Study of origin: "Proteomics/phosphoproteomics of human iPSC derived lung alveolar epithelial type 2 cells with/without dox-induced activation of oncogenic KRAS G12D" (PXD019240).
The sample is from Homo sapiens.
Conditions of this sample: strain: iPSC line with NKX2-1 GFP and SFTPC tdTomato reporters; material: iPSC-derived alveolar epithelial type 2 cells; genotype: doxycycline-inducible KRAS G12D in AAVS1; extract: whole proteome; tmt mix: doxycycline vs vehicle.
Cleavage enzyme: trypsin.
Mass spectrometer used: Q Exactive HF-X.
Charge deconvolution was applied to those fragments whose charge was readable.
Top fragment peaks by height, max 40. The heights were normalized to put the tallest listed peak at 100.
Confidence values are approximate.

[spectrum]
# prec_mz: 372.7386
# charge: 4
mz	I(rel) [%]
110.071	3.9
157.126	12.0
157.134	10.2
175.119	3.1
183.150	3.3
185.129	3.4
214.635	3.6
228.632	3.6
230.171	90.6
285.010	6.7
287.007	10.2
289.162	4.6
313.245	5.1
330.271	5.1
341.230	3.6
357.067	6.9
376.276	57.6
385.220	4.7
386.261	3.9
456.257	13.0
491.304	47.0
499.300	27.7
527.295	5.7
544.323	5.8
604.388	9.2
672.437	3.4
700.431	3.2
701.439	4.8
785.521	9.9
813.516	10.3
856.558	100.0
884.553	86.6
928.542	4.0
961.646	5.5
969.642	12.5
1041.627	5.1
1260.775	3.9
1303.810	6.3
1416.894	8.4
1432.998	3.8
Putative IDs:
1) ALRDAK[TMT6plex]LDK[TMT6plex] [0.99]
Calculated mass: 1486.9237 Da
Mass error: +1.1 ppm
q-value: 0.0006
Peak identities:
mz,ion
157.134,a2
185.129,b2
228.632,b4++
230.171,intact tag
341.230,b3
376.276,y1
385.220,int. LRD
456.257,b4
491.304,y2
499.300,a5
527.295,b5
604.388,y3
700.431,int. RDAK[TMT6plex]
856.558,a6
884.553,b6
961.646,y4
1303.810,y7
1416.894,y8